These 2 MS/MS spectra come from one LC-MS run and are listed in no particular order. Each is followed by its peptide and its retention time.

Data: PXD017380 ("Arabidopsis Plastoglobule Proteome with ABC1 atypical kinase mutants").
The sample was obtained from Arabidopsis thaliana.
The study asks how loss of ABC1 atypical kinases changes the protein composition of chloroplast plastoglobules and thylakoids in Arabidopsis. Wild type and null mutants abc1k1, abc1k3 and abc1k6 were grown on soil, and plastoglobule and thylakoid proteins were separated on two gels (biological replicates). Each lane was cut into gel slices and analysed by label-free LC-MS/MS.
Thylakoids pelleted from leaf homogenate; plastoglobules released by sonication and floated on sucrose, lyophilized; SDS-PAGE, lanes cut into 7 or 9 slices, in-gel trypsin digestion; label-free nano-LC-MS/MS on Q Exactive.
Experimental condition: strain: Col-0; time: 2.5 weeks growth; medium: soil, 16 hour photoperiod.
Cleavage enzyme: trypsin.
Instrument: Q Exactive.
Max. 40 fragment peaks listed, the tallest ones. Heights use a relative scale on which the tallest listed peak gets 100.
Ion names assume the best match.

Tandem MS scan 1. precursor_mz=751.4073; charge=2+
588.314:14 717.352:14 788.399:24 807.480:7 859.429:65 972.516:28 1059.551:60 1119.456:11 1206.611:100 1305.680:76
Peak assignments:
- 1206.611: y12
- 1305.680: y13
- 859.429: y9
- 1059.551: y11
- 972.516: y10
- 788.399: y8
- 717.352: y7
- 588.314: y6
Possible identities:
  PVVFSLAAEGEAGVR | 0.99
RT: 82.4 min

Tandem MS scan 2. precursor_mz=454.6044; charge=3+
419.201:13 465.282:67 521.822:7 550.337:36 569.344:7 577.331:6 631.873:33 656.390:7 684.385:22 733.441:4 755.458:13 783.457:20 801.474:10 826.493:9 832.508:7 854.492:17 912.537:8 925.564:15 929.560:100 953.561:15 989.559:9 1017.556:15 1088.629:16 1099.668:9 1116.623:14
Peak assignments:
- 929.560: y8
- 465.282: y8++
- 550.337: y10++
- 631.873: y11++
- 684.385: int. PVRPSF
- 1088.629: a10
- 1116.623: b10
- 1099.668: y10
- 912.537: y8-NH3
- 521.822: y9++
- 832.508: y7
- 577.331: y5
- 733.441: y6
Possible identities:
  VYGLPVRPSFVK | 0.99
RT: 32.6 min